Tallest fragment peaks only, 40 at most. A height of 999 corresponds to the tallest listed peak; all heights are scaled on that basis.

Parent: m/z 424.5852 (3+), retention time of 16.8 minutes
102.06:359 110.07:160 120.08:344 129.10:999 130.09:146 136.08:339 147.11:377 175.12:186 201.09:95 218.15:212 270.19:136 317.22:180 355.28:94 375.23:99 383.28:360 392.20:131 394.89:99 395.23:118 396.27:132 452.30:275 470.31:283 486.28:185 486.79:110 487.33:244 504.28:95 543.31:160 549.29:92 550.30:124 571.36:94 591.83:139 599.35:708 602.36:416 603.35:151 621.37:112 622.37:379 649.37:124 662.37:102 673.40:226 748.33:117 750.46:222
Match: RILSEADGLVAK (0.99)
Chemical formula: C55H98N16O18; Monoisotopic mass: 1270.7245 Da; Cleavages seen: 9 of 11; Taxon: Acididesulfobacillus acetoxydans; Measured neutral mass: 1270.734 Da; Order taken from the database: R1-I2, G8-L9
Fragment assignments: imm(E) = 102.06, y_1-H2O = 129.10, y_1-NH3 = 130.09, y_1 = 147.11, int. EA = 201.09, y_2 = 218.15, b_2 = 270.19, y_3 = 317.22, a_3 = 355.28, b_3 = 383.28, b_4-H2O = 452.30, b_4 = 470.31, y_5 = 487.33, a_5 = 571.36, b_5 = 599.35, y_6 = 602.36, y_7 = 673.40

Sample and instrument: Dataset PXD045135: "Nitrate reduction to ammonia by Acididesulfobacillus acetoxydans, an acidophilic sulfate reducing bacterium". The biological source of the sample is Acididesulfobacillus acetoxydans. For digestion, trypsin was used. Peptides were fragmented with HCD and the spectra were recorded on Orbitrap Exploris 480.